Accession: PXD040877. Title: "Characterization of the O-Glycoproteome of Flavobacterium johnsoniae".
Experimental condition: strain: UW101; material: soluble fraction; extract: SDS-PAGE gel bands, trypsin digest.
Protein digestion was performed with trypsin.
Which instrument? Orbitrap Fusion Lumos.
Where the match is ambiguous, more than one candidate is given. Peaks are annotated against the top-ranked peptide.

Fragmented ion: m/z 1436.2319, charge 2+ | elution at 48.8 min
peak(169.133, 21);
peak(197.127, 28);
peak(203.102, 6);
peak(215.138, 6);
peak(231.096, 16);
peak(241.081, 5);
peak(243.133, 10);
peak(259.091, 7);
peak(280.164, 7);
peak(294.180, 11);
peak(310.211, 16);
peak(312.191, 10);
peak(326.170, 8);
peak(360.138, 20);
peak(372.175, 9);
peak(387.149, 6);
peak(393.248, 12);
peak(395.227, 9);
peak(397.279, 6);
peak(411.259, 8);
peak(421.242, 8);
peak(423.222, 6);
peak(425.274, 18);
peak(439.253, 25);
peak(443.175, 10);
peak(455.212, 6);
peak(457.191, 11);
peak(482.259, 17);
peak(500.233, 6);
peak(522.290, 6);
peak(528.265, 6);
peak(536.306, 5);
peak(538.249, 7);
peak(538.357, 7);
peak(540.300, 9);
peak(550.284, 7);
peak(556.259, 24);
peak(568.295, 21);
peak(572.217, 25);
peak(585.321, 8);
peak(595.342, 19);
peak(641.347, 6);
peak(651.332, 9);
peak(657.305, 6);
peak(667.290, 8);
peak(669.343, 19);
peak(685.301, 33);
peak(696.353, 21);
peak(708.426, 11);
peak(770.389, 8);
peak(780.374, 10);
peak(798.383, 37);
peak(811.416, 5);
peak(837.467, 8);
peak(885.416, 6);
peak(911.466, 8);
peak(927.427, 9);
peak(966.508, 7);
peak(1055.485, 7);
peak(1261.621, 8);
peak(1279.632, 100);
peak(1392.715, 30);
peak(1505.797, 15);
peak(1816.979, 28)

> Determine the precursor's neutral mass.
It comes to 2870.449 Da, via (m/z − 1.00728) × 2.

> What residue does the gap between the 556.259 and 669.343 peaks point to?
Observed difference: 113.084. Matching residue: leucine or isoleucine (L/I). Residue mass: 113.084.

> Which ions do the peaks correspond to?
internal PV-CO 169.133
internal PV 197.127
a2 203.102
internal TL 215.138
b2 231.096
internal EE-H2O 241.081
internal IE 243.133
internal EE 259.091
y2 294.180
internal PVI 310.211
internal PTL 312.191
internal EPV 326.170
b3 360.138
internal IEE 372.175
internal EEQ 387.149
y3 395.227
internal IIPS 411.259
internal PTLI 425.274
internal EPVI 439.253
internal PSEE 443.175
internal EEPV 455.212
b4 457.191
y4 482.259
internal IEEQ 500.233
a5 528.265
b5-H2O 538.249
internal PTLII 538.357
b5 556.259
internal PVIEE 568.295
internal PSEEE 572.217
y5 595.342
a6 641.347
b6-H2O 651.332
b6 669.343
internal PSEEEI 685.301
internal PVIEEQ 696.353
y6 708.426
a7 770.389
b7-H2O 780.374
b7 798.383
y7 837.467
b8 927.427
y8 966.508
b9 1055.485
y11-H2O 1261.621
y11 1279.632
y12 1392.715
y13 1505.797
y16 1816.979

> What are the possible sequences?
- TEEPVIEEQPTLIIPSEEEILSTFK, confident, 99%

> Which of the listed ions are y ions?
y2, y3, y4, y5, y6, y7, y8, y11, y12, y13 and y16.

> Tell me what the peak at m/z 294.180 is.
m/z 294.180 is identified as y2, representing the last 2 residues (FK), charge 1+.